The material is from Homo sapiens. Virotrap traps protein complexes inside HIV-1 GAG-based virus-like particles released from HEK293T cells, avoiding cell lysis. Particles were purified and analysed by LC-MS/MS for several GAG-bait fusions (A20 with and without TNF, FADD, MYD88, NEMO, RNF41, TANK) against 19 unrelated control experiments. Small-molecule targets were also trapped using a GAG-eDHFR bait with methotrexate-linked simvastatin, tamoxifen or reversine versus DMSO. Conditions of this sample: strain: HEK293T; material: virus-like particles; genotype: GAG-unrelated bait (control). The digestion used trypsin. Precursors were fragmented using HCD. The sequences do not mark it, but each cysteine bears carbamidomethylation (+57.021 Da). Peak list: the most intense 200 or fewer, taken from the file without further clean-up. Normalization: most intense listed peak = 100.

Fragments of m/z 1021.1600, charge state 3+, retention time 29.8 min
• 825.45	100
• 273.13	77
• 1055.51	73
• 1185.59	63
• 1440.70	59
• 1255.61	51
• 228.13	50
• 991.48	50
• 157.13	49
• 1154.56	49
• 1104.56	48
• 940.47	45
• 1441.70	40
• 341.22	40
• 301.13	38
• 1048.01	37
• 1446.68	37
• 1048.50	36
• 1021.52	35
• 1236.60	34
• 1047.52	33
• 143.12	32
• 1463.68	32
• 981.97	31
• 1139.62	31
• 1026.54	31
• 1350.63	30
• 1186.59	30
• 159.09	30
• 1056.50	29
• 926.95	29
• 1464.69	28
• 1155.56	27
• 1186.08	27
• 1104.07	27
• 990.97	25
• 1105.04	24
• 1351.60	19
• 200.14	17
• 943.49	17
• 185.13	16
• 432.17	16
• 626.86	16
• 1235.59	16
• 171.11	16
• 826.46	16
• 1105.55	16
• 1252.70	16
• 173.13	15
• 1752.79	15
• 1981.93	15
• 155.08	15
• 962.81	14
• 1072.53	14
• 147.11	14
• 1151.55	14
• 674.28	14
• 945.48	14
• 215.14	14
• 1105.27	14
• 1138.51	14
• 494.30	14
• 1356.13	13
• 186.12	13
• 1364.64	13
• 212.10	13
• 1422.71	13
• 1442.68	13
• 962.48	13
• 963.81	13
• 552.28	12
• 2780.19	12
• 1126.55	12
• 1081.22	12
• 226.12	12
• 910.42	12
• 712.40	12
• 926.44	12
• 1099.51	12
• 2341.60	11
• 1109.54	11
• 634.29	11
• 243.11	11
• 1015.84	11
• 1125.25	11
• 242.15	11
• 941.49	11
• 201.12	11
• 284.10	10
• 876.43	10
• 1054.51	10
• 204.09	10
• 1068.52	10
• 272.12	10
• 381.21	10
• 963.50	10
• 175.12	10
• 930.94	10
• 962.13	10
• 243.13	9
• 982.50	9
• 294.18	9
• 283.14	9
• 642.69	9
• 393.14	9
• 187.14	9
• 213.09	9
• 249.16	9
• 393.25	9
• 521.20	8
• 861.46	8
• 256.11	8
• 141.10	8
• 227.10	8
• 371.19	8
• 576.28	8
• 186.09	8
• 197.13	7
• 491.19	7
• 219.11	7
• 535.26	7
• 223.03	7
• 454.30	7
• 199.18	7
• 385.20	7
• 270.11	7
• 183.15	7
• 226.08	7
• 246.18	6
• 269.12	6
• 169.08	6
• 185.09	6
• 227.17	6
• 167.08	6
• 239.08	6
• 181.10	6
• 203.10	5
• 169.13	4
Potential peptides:
- AVYDN[Deamidated]QYLLETSSLLDYEGTKEFSFK, probability 0.50
- AVYDNQ[Deamidated]YLLETSSLLDYEGTKEFSFK, probability 0.30
- AVYDNQYLLETSSLLDYEGTKEFSFK at M+1, probability 0.15
Protein's organism: Homo sapiens
What each peak is for the leading candidate: 143.12 [a2], 147.11 [y1], 171.11 [b2], 294.18 [y2], 381.21 [y3], 674.28 [b6-H2O], 926.44 [y16 2+], 943.49 [y8], 981.97 [y17-H2O 2+], 990.97 [y17 2+], 991.48 [y17 2+ iso1], 1047.52 [y18 2+], 1054.51 [y9-H2O], 1055.51 [y9-NH3], 1072.53 [y9], 1104.07 [y19 2+], 1104.56 [y19 2+ iso1], 1185.59 [y20 2+], 1186.08 [y20 2+ iso1], 1186.59 [y20 2+ iso2], 1235.59 [y10], 1350.63 [y11], 1356.13 [y23-NH3 2+], 1364.64 [y23 2+], 1446.68 [y12-NH3], 1463.68 [y12], 1464.69 [y12 iso1]